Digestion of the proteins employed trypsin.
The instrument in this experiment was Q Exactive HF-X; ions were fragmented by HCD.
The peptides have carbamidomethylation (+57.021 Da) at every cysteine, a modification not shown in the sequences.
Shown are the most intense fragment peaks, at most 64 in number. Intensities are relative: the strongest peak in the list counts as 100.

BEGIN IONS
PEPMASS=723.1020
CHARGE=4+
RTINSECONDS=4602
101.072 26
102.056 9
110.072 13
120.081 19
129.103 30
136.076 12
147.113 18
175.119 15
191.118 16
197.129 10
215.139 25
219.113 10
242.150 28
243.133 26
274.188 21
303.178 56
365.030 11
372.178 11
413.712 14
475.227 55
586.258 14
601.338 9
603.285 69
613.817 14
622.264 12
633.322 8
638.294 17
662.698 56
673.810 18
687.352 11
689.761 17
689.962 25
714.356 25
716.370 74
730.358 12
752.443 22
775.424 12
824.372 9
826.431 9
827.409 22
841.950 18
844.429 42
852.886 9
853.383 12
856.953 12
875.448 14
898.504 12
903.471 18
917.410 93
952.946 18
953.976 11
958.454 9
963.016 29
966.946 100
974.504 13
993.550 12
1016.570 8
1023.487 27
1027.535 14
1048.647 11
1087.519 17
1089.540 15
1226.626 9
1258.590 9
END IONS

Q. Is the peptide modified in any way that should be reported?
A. Yes, record deamidation on N5.

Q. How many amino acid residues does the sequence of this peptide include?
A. Number of residues: 25.

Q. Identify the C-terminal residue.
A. The residue is arginine (R).

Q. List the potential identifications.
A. KFACN(deam)GTVIEHPEYGEVIQLQGDQR
Certainty: highly likely

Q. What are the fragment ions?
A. 175.119: y1; 303.178: y2; 475.227: y4; 603.285: y5; 716.370: y6; 844.429: y7; 622.264: b5; 1258.590: b11; 824.372: b14^2+; 852.886: b15^2+; 917.410: b16^2+; 966.946: b17^2+; 1023.487: b18^2+; 1087.519: b19^2+; 586.258: y5-NH3; 827.409: y7-NH3; 413.712: y7-H2O^2+; 191.118: int(FA-CO); 215.139: int(IE-CO); 219.113: int(FA); 242.150: int(IQ); 243.133: int(IE); 101.072: immonium Q; 102.056: immonium E; 110.072: immonium H; 120.081: immonium F; 136.076: immonium Y; 853.383: b15^2+ iso1